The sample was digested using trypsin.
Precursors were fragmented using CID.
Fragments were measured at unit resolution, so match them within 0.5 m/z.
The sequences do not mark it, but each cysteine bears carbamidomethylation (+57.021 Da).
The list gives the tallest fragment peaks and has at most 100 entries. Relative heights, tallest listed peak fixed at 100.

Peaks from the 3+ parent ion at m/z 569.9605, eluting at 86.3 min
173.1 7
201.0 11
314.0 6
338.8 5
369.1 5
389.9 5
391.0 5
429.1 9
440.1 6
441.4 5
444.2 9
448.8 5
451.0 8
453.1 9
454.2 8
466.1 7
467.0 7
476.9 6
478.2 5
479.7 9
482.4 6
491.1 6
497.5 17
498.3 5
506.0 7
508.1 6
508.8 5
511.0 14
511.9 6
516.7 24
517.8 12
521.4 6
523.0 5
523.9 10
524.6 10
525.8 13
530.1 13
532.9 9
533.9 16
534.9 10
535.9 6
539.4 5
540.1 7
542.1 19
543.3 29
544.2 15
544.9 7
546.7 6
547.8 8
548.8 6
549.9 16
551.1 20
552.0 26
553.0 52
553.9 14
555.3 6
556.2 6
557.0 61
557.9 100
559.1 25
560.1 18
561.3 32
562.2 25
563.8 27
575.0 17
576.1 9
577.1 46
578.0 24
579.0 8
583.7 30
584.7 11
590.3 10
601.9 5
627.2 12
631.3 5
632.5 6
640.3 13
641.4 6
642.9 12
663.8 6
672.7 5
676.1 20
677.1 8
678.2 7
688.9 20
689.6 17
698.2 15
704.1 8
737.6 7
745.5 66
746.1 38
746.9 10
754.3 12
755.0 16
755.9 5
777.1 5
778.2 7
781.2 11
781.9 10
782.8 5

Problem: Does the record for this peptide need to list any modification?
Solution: Modifications to report: none.

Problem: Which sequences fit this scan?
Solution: SLLDLTCQTVADMIK
Confidence in the match: 0.99

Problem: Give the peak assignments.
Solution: 557.0 -> b10-H2O++, 577.1 -> y5, 583.7 -> y10++, 516.7 -> b9++, 578.0 -> y5 13C, 676.1 -> y6, 542.1 -> b5, 640.3 -> y11++, 754.3 -> y13++, 781.2 -> b14++, 201.0 -> b2, 429.1 -> b4, 453.1 -> y8++, 677.1 -> y6 13C, 314.0 -> b3, 391.0 -> y3